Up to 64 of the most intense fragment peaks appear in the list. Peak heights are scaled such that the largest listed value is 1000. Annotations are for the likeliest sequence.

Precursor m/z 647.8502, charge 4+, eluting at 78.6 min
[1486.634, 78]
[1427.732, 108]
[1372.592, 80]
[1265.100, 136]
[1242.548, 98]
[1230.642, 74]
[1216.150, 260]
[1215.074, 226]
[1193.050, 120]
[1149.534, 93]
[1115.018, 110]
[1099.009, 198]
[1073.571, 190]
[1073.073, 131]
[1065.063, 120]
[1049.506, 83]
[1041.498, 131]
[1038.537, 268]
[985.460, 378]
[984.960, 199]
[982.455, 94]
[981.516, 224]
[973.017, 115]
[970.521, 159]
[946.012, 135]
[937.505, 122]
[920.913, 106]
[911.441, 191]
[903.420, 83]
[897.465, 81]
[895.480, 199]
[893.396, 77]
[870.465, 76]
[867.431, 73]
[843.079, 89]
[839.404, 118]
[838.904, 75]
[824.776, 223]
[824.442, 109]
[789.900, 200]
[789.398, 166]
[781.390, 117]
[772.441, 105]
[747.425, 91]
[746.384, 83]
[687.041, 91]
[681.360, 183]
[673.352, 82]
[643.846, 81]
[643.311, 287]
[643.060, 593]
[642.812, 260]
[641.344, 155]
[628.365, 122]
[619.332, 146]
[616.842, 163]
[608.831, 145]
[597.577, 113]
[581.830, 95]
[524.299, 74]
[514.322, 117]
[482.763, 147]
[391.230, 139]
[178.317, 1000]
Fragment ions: [(482.763, "z8 2+"), (514.322, "z4"), (581.830, "z10 2+"), (628.365, "z5"), (772.441, "y6"), (824.442, "z23 3+"), (824.776, "z23 3+ isotope"), (870.465, "c9"), (937.505, "z17 2+"), (981.516, "c19 2+"), (1038.537, "c20 2+"), (1065.063, "z20 2+"), (1073.073, "y20 2+"), (1073.571, "y20 2+ isotope"), (1216.150, "c23 2+"), (1427.732, "c14")]
Hits:
- TTLQSPAGPSIDELVVAHQNNLKR, fairly confident, 90%
Modified residues: none; Monoisotopic mass: 2587.3718 Da; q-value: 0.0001; Observed mass: 2587.372 Da; Order taken from the database: T2-Q4, S5-A7, G8-P9, S10-L14, A17-H18, N21-K23

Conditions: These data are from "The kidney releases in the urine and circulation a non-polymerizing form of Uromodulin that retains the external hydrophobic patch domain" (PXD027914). The sample: organism: Homo sapiens; method: Orbitrap Fusion Lumos, trypsin digest, EThcD. Proteins were proteolysed with trypsin. The technique used to fragment the peptides was EThcD.